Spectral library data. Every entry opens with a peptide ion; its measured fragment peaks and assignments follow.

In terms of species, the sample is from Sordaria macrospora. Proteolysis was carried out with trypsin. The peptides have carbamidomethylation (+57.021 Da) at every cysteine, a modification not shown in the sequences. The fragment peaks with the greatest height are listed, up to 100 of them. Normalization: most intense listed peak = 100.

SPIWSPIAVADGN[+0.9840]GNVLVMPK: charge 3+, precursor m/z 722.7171
171.113;12 <int AV>
173.056;3 <int DG>
173.128;5
183.149;8 <int PI-28>
185.093;3 <b2>
187.071;4 <int AD>
199.180;5
201.123;3
211.144;7 <int PI>
213.160;8 <int VL>
216.098;11
226.155;11 <y2-18>
234.143;18
242.150;8 <int AVA>
244.165;64 <y2>
280.164;3 <b3-18>
282.181;8 <int PIA>
286.138;4 <int VAD>
298.176;19 <b3>
301.793;17
301.838;9
313.187;3
320.675;5
334.674;4
349.171;6
369.213;8 <int SPIA>
375.205;60 <y3>
397.223;3 <int PIW>
406.192;21
426.269;6 <int NVLV>
426.734;9
443.188;3
456.253;8
466.249;3 <b4-18>
468.287;4
474.274;15 <y4>
484.257;26 <b4>
499.250;3
505.260;16
508.246;4
517.289;6
553.277;12 <b5-18>
555.293;9
558.212;6
571.289;35 <b5>
576.301;27
581.304;3 <int PIWSP>
587.357;27 <y5>
594.212;4
597.306;3
598.324;3
621.331;5
629.250;4
632.316;3
642.313;5
650.327;8 <b6-18>
668.340;12 <b6>
671.299;4
686.426;9 <y6>
687.328;26
704.359;24
736.358;4
747.343;9
763.404;4
765.422;3
769.353;4
781.425;39 <b7>
782.410;4
786.380;4
790.379;3
800.461;11 <y7>
817.441;52
824.465;3 <a8>
834.450;30 <b8-18>
841.407;4
848.392;4
852.460;100 <b8>
857.497;15 <y8>
865.402;10
889.436;4
901.402;3
930.523;32
934.426;31
951.533;34 <b9>
952.435;36
972.522;27 <y9>
1022.552;3
1029.540;51 <y10>
1047.502;21
1064.462;4
1065.501;10
1100.618;5
1118.544;6
1126.539;10
1136.557;67
1144.567;50 <y11>
1197.597;5 <y12-18>
1215.605;31 <y12>
1235.610;15
1348.691;4
Estimated confidence: confident

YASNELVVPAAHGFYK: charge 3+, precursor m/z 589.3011
129.102;12 <y1-18>
130.087;2 <y1-17>
136.076;45 <immonium Y>
141.102;1 <int PA-28>
143.118;8
147.113;3 <y1>
157.134;12
159.077;2 <int AS>
159.093;6
169.098;3 <int PA>
171.113;7
171.149;2
175.119;5
183.113;2
185.128;10
185.165;2 <int LV-28>
196.606;3
197.128;3 <int VP>
202.083;6 <int SN>
207.113;28 <a2>
213.160;5 <int LV>
215.139;6 <int EL-28>
216.097;3 <int NE-28>
226.118;3
227.104;2
228.134;2
235.107;14 <b2>
240.135;2 <int PAA>
243.136;3 <int EL>
244.093;5 <int NE>
246.155;2
258.147;1
264.110;8
310.176;3 <y2>
314.171;10
331.126;11 <int SNE>
342.203;2 <int ELV>
357.178;5 <int NEL>
374.167;1
374.216;1
377.195;2 <int PAAH>
395.230;2
399.186;3
399.272;5
402.160;2 <int ASNE>
426.198;2
427.185;4
428.260;1
434.215;2 <int PAAHG>
444.210;7 <int SNEL>
445.729;18 <y8(2+)>
456.245;2 <int NELV>
461.247;13
495.258;2 <y9(2+)>
514.266;8 <y4>
515.253;2
525.205;12
525.261;2
526.252;2
538.278;1
543.277;6
553.290;2
565.227;6 <b5>
581.283;7 <int PAAHGF>
616.333;1
621.324;22
630.300;1
633.292;2
634.331;25
637.297;15
647.329;22
651.326;12 <y5>
678.309;5 <b6>
722.364;10 <y6>
732.359;2
744.343;6
749.353;3
750.380;9
758.371;2
759.365;5 <b7-18>
760.351;2 <b7-17>
762.349;2
775.384;10
777.399;10
793.392;9 <y7>
804.390;2
833.907;3
848.423;2
861.430;2
863.461;6
872.432;6
876.425;3
878.457;7
889.472;2
890.454;100 <y8>
989.521;24 <y9>
993.503;8
1088.584;15 <y10>
1176.538;2
1201.660;3 <y11>
Estimated confidence: confident

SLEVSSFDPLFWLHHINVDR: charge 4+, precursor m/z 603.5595
173.113;13
174.131;9
175.072;9 <int SS>
175.119;29 <y1>
183.113;19 <b2-18>
183.149;18 <int PL-28>
187.106;4 <int VS>
201.123;100 <b2>
207.112;13 <int SF-28>
211.109;6 <int EV-18>
211.143;19 <int PL>
229.119;5 <int EV>
235.107;7 <int SF>
243.133;6 <int LE>
263.101;5 <int FD>
298.139;8
301.839;7
330.164;22 <b3>
334.153;5 <int FW>
349.152;5
350.132;7 <int SFD>
358.210;10 <int PLF>
367.160;7
389.214;4 <y3>
437.166;11 <int SSFD>
486.217;5
503.257;20 <y4>
544.288;7 <int PLFW>
616.335;15 <y5>
753.400;70 <y6>
774.413;9
890.457;99 <y7>
965.482;15
1003.533;28 <y8>
1004.524;10
1189.608;29 <y9>
1336.656;10
1336.681;20 <y10>
1546.815;81 <y12>
Estimated confidence: confident

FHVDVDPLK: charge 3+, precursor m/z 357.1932
74.060;1 <y1(2+)>
84.045;4
84.081;14 <immonium K-17>
86.097;51 <immonium L/I>
88.040;68 <immonium D>
91.057;7
102.055;5
110.072;11 <immonium H>
112.087;2
120.081;9 <immonium F>
126.464;2
129.102;31 <y1-18>
130.086;16 <y1-17>
136.076;4
147.113;49 <y1>
155.081;1
157.097;2
157.134;3
166.061;7
166.114;4
173.092;1
175.119;14
183.149;44 <int PL-28>
185.093;2 <int DP-28>
185.129;4
187.071;2
187.109;4 <int VD-28>
187.144;10
196.385;1
196.408;3
199.108;2
201.088;4
209.140;2 <int HV-28>
211.144;22 <int PL>
213.087;4 <int DP>
215.103;5 <int VD>
215.139;16
219.123;7
227.103;2
229.154;3
236.644;1 <y4(2+)>
237.136;3 <int HV>
242.151;1
242.187;5 <y2-18>
244.094;3
250.119;5 <b4(2+)>
257.140;9 <a2>
258.109;4
260.197;29 <y2>
268.108;14
268.165;2
270.180;1
279.161;12
285.134;76 <b2>
285.654;11
286.176;24 <y5(2+)>
287.006;6
305.020;2
308.161;2
314.117;1
326.171;1 <int DPL>
329.185;2
329.235;2
331.221;3
334.152;3
339.182;2
339.238;3 <y3-18>
341.181;1
343.000;1
352.161;13 <int HVD>
359.027;13
371.265;2
375.078;1
380.156;9
383.208;1
384.203;23 <b3>
399.261;5
401.215;2
412.724;2
421.728;4
438.258;1
451.231;3 <int HVDV>
454.269;1 <y4-18>
471.238;2 <a4>
472.276;10 <y4>
479.223;2
481.218;2 <b4-18>
497.272;1
499.230;100 <b4>
539.300;2
540.291;9
552.292;9
557.313;8
566.261;1
570.302;17 <a5>
598.298;30 <b5>
614.258;1
713.331;2 <b6>
809.927;6
913.484;7
Estimated confidence: confident